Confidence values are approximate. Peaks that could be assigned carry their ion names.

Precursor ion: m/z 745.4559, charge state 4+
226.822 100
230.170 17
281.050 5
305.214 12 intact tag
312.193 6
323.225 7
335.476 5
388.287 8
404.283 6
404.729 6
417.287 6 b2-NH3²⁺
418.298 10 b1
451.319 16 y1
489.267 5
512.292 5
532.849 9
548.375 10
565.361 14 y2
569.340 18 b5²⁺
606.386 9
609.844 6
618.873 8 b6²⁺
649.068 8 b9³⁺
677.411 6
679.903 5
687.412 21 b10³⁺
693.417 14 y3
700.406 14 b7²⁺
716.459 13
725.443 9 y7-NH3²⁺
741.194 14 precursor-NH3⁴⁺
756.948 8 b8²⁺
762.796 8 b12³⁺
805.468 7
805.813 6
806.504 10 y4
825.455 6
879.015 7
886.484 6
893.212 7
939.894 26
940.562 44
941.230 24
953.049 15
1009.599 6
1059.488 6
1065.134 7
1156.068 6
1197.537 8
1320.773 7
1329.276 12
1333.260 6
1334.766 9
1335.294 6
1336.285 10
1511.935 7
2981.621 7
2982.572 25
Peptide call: (tmtpro)-IK(tmtpro)DGDVYIK(tmtpro)DILQNK(tmtpro) (confidence 99%)
Formula: C111[13C]28H232N24[15N]8O37; Precursor error: -0.4 ppm; Matched intensity: 27%; Bond coverage: 11 of 14; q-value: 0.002; Protein match: Uncharacterized protein (Bd0857, Q6MPJ6); Protein's organism: Bdellovibrio bacteriovorus; Measured neutral mass: 2977.794 Da

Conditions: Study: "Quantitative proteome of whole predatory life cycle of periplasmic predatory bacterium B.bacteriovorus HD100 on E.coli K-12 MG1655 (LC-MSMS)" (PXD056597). Sampled organism(s): Bdellovibrio bacteriovorus HD100. Sample conditions: strain: HD100 and K-12 MG1655; material: cell pellet; genotype: wild type; medium: Ca/HEPES buffer. Proteins were subjected to digestion with trypsin. For these measurements the instrument was Orbitrap Fusion Lumos.